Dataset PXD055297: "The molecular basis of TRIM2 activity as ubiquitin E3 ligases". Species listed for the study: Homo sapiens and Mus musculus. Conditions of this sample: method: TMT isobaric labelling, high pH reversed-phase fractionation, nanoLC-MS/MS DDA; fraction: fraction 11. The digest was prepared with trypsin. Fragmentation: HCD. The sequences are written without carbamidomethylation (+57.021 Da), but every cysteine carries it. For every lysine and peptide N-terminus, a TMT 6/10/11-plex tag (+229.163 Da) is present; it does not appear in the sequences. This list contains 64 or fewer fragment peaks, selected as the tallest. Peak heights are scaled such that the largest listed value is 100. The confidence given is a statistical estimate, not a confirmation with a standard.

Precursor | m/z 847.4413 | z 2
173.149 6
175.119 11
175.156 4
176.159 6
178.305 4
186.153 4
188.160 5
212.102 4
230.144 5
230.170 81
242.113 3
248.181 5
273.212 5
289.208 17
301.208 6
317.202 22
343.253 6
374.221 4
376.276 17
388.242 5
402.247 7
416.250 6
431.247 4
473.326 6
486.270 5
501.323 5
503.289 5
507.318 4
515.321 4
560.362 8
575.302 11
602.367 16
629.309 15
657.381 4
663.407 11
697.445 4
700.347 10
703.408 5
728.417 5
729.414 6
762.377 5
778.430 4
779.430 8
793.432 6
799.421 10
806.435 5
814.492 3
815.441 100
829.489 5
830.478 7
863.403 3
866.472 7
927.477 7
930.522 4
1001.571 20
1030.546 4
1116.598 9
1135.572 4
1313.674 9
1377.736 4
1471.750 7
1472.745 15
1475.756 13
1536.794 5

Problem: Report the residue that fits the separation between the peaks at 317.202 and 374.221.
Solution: A gap of 57.019 fits glycine (G), residue mass 57.021.

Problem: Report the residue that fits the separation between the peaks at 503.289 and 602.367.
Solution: Peak-to-peak difference 99.078; matches valine (V), residue mass 99.068.

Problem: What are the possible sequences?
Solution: SGGM[Oxidation]DAVQTVTGGLR
Estimated confidence: firm

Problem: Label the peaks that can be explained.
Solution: {"175.119": "y(1)", "402.247": "y(4)", "503.289": "y(5)", "602.367": "y(6)", "703.408": "y(7)", "930.522": "y(9)", "1001.571": "y(10)", "1116.598": "y(11)", "317.202": "b(1)", "374.221": "b(2)", "431.247": "b(3)", "863.403": "b(7)", "486.270": "y(5)-NH3", "1313.674": "y(14)-CH4SO", "629.309": "b(5)-CH4SO", "700.347": "b(6)-CH4SO", "927.477": "b(8)-CH4SO", "289.208": "a(1)", "815.441": "precursor-CH4SO²⁺", "230.170": "cleaved tag"}

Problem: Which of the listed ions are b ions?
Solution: b1, b2, b3 and b7.